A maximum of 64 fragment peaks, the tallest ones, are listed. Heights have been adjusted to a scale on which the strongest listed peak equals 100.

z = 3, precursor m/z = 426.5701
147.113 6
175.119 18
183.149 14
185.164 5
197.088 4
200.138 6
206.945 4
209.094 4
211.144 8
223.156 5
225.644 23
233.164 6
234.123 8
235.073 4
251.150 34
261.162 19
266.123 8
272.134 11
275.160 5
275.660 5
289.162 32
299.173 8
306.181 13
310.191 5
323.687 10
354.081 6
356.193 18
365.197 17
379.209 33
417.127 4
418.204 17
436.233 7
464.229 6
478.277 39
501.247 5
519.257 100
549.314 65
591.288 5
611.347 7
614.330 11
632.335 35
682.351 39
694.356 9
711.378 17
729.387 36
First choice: LHQVAPLTENR (99%)
Mods: none
Elemental formula: C55H92N18O17
Calculated mass: 1276.6888 Da
Error: -0.2 ppm
Explained intensity: 60%
Bonds covered: 8 of 10
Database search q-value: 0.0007
Order not fixed by the main ion series: L1-H2, L7-T8
Marked peaks:
ion	m/z
y1	175.119
internal PL-CO	183.149
internal PL	211.144
a2	223.156
b2	251.150
internal HQ	266.123
y2-NH3	272.134
b5²⁺	275.160
y2	289.162
internal QVA	299.173
b6²⁺	323.687
y6-H2O²⁺	356.193
y6²⁺	365.197
b3	379.209
y3	418.204
internal HQVA	436.233
b4	478.277
b5	549.314
y5-H2O	614.330
y5	632.335
y6-H2O	711.378
y6	729.387

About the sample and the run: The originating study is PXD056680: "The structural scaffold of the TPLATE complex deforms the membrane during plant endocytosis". The sample was obtained from Arabidopsis thaliana. Protease: trypsin.